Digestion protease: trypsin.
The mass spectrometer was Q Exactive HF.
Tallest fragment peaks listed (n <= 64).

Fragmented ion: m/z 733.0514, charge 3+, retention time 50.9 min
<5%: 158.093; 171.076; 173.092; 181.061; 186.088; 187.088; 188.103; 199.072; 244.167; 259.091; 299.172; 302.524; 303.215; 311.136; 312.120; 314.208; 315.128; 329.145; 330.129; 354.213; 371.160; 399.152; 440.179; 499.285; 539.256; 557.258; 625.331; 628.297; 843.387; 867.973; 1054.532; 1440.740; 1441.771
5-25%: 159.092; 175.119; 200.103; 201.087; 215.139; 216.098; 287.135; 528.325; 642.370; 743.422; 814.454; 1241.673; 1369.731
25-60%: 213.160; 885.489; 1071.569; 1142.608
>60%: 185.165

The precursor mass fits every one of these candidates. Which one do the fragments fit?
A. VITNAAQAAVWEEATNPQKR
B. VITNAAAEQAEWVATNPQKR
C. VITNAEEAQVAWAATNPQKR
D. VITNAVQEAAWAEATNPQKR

Option C: VITNAEEAQVAWAATNPQKR. Compare the matched b and y ions: 9 for A, 9 for B, 14 for C and 9 for D.

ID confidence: 0.99
Annotation: 158.09 [y1-NH3+] | 159.09 [imm(W)] | 173.09 [int. AT] | 175.12 [y1+] | 185.17 [a2+] | 186.09 [int. NA] | 188.10 [int. TN-CO] | 200.10 [int. AQ] | 201.09 [int. AE] | 213.16 [b2+] | 215.14 [int. IT] | 216.10 [int. TN] | 259.09 [int. EE] | 287.14 [int. TNA] | 299.17 [int. AQV] | 303.22 [y2+] | 311.14 [int. EAQ-H2O] | 312.12 [int. AEE-H2O] | 314.21 [b3+] | 315.13 [int. NAE] | 329.15 [int. EAQ] | 330.13 [int. AEE] | 354.21 [int. PQK] | 499.29 [b5+] | 528.33 [y4+] | 642.37 [y5+] | 743.42 [y6+] | 814.45 [y7+] | 885.49 [y8+] | 1054.53 [y9-NH3+] | 1071.57 [y9+] | 1142.61 [y10+] | 1241.67 [y11+] | 1369.73 [y12+]